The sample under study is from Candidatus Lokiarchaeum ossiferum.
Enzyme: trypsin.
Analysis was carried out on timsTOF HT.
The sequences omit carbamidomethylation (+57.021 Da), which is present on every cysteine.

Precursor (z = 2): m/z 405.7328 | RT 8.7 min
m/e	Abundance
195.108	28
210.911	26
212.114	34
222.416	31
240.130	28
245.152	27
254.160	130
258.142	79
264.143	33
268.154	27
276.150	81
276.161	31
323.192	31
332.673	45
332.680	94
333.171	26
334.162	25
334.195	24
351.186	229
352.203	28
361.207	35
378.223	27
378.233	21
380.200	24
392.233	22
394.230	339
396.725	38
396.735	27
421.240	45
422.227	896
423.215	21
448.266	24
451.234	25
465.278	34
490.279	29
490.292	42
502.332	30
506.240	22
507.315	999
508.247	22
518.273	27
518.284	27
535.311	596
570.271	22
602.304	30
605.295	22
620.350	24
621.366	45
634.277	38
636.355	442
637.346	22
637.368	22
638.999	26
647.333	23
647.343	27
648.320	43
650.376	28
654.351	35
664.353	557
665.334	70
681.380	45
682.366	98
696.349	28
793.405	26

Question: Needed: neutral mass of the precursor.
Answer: It is 809.451 Da, since (m/z − 1.00728) × 2 gives that value.

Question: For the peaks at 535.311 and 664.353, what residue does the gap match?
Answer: The interval measures 129.042 and matches glutamate (E), residue mass 129.043.

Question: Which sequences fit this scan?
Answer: {"RGHAIEK": "95%"}

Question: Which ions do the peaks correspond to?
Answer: 276.15 = y2, 654.35 = y6, 351.19 = b3, 422.23 = b4, 535.31 = b5, 268.15 = b5²⁺, 664.35 = b6, 332.68 = b6²⁺, 258.14 = y2-H2O, 636.36 = y6-H2O, 334.16 = b3-NH3, 518.28 = b5-NH3, 647.33 = b6-NH3, 323.19 = a3, 394.23 = a4, 507.32 = a5, 396.73 = precursor-H2O²⁺

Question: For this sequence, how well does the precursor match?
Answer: +0.3 ppm, based on a calculated m/z of 405.7327.

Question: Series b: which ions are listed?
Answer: b3, b4, b5 and b6.